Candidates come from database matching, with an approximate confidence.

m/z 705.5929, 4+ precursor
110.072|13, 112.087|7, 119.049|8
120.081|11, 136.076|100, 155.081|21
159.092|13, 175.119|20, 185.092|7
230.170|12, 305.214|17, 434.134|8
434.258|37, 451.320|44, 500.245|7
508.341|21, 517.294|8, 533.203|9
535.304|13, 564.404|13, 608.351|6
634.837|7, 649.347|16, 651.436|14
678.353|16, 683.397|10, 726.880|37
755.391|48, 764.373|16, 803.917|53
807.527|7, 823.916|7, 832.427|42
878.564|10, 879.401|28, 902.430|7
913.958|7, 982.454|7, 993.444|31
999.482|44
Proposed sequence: (+304.21)-ETNDDNYGPGPSLRPPNVAC(+57.02)WR
Match probability: 0.99
Modified residues: a TMTpro tag on the N-terminus and carbamidomethylation on C20
Chemical formula: C115[13C]7H184N34[15N]2O39S
Monoisotopic mass: 2818.3418 Da
Precursor error: +0.3 ppm
Share of listed intensity explained: 77%
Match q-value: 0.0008
Source protein: Protein PRRC2C (PRRC2C, Q9Y520)
Protein positions: 158-179
Labelled peaks: 175.119 = y1; 902.430 = y7; 999.482 = y8; 500.245 = y8++; 634.837 = y10++; 678.353 = y11++; 726.880 = y12++; 755.391 = y13++; 803.917 = y14++; 832.427 = y15++; 913.958 = y16++; 434.258 = b1; 535.304 = b2; 649.347 = b3; 764.373 = b4; 879.401 = b5; 993.444 = b6; 982.454 = y8-NH3; 823.916 = y15-NH3++; 517.294 = b2-H2O; 155.081 = internal GP; 185.092 = internal PS; 608.351 = internal PGPSLR; 112.087 = imm R-NH3; 136.076 = imm Y; 159.092 = imm W; 305.214 = whole tag

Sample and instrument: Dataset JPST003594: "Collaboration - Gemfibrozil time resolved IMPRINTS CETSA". The sample derives from Homo sapiens. The enzyme used for digestion was trypsin. Fragment spectra were generated by HCD and measured on Q Exactive.